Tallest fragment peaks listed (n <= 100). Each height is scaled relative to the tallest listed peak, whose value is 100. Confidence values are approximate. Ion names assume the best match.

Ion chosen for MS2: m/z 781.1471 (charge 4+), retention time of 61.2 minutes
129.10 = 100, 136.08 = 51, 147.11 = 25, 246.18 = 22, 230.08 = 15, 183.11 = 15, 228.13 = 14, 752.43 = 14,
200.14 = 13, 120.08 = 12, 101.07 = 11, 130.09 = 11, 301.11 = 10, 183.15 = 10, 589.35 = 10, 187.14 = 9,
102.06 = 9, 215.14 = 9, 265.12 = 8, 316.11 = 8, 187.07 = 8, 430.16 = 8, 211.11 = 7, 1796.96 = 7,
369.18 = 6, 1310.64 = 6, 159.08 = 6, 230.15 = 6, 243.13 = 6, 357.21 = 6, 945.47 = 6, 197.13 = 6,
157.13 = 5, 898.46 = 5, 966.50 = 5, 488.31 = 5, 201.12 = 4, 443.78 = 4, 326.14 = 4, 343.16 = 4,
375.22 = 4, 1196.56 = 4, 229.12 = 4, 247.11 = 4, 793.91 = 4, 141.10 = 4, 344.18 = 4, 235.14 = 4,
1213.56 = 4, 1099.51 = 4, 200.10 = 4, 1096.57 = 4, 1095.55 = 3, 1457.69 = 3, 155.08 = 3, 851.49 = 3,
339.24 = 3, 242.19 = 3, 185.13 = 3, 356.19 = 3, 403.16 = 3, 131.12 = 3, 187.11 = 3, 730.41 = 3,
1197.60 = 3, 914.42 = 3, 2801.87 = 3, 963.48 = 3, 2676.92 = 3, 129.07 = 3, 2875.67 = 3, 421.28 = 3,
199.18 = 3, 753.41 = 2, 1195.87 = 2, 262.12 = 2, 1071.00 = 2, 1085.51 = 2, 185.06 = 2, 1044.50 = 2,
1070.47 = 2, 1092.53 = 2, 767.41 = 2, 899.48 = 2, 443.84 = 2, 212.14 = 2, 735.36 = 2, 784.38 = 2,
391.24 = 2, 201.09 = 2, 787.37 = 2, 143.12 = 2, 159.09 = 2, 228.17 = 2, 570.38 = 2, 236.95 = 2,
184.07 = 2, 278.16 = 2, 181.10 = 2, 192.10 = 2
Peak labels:
147.11	y1 +K
246.18	y2 +V
375.22	y3 +E
488.31	y4 +I
589.35	y5 +T
752.43	y6 +Y
851.49	y7 +V
966.50	y8 +D
1095.55	y9 +E
1310.64	y11 +NT
1457.69	y12 +F
228.13	b2 +IN
343.16	b3 +D
963.48	b16++
129.10	y1-H2O
130.09	y1-NH3
228.17	y2-H2O
357.21	y3-H2O
211.11	b2-NH3
326.14	b3-NH3
200.14	a2
301.11	int(NDA)
316.11	int(DAE)
339.24	int(PIK)
344.18	int(TIE)
391.24	int(KYV)
430.16	int(NDAE)
102.06	immonium E
120.08	immonium F
136.08	immonium Y
Suggested sequence: INDAEYTKYVEPIKFNTEDVYTIEVK, very high, 99%
Mods: none
Chemical formula: C143H217N31O47
Matched intensity: 57%
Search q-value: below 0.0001
Protein: Ig-like domain-containing protein (TPHV1_120073, A0A0B7GQT3)

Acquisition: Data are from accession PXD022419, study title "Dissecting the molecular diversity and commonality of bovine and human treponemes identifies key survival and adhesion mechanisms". Recorded for this sample: material: cell pellet. The digest was prepared with trypsin. Run on Q Exactive.